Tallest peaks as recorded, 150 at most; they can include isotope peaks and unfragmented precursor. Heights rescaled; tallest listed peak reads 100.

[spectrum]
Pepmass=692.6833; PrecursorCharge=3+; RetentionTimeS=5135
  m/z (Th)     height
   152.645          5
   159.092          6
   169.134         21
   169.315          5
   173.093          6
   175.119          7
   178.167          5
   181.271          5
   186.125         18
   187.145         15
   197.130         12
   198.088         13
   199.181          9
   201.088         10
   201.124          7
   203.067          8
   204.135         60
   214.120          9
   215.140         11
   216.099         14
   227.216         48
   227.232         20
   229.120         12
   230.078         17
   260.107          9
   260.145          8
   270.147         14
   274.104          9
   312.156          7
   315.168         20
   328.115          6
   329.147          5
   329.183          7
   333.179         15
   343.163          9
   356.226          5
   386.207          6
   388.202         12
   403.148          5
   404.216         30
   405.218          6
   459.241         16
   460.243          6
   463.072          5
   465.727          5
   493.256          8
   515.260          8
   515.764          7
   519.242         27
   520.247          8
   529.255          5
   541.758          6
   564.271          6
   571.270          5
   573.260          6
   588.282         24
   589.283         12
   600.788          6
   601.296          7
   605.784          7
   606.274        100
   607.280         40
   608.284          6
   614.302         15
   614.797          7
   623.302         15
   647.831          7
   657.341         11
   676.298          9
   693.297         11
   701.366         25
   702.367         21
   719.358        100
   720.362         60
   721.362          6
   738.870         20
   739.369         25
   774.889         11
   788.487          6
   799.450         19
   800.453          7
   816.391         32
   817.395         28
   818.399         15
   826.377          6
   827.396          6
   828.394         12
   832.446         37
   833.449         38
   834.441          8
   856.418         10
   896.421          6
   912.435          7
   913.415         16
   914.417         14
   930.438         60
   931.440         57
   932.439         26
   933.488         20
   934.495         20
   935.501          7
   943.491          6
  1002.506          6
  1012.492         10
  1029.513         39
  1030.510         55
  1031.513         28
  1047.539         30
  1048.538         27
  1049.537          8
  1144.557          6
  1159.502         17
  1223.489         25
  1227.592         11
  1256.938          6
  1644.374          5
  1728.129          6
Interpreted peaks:
mz,ion
204.14,y2 +GK
333.18,y3 +E
404.22,y4 +A
519.24,y5 +D
606.27,y6 +S
719.36,y7 +L
832.45,y8 +L
933.49,y9 +T
1047.54,y10 +N
260.15,b2 +KM
388.20,b3 +Q
459.24,b4 +A
588.28,b5 +E
701.37,b6 +L
816.39,b7 +D
930.44,b8 +N
465.73,b8++
1029.51,b9 +V
515.26,b9++
186.13,y2-H2O
315.17,y3-H2O
386.21,y4-H2O
1030.51,y10-NH3
912.44,b8-H2O
913.42,b8-NH3
1012.49,b9-NH3
828.39,b15-NH3++
173.09,AE-CO internal
187.15,TL-CO internal
197.13,TL-H2O internal
198.09,NT-H2O internal
201.09,AE internal
201.12,LS internal
203.07,SD internal
214.12,NV internal
215.14,TL internal
216.10,NT internal
229.12,LD internal
230.08,DN internal
260.11,MQ internal
274.10,SDA internal
329.15,QAE internal
329.18,NTL internal
343.16,LDN internal
403.15,SDAE internal
405.22,y4 isotope
460.24,b4 isotope
515.76,b9++ isotope
520.25,y5 isotope
589.28,b5 isotope
607.28,y6 isotope
608.28,y6 2nd isotope
702.37,b6 isotope
720.36,y7 isotope
721.36,y7 2nd isotope
817.40,b7 isotope
818.40,b7 2nd isotope
833.45,y8 isotope
914.42,b8-NH3 isotope
931.44,b8 isotope
932.44,b8 2nd isotope
934.50,y9 isotope
935.50,y9 2nd isotope
1031.51,y10-NH3 isotope
1048.54,y10 isotope
1049.54,y10 2nd isotope
Likeliest peptide: KMQAELDNVNTLLSDAEGK [0.99]
Precursor mass error: +3.7 ppm
Share of listed intensity explained: 73%
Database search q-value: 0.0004
Stretches of unproven order: K1-M2, G18-K19

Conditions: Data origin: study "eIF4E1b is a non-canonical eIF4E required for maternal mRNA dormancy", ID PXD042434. Material from Danio rerio was analysed. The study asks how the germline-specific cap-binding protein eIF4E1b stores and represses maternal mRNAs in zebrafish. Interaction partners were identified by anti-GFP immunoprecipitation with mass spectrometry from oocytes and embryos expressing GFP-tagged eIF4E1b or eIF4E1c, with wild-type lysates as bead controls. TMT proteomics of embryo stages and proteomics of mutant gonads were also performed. Protease used: trypsin. The data were collected using HCD fragmentation.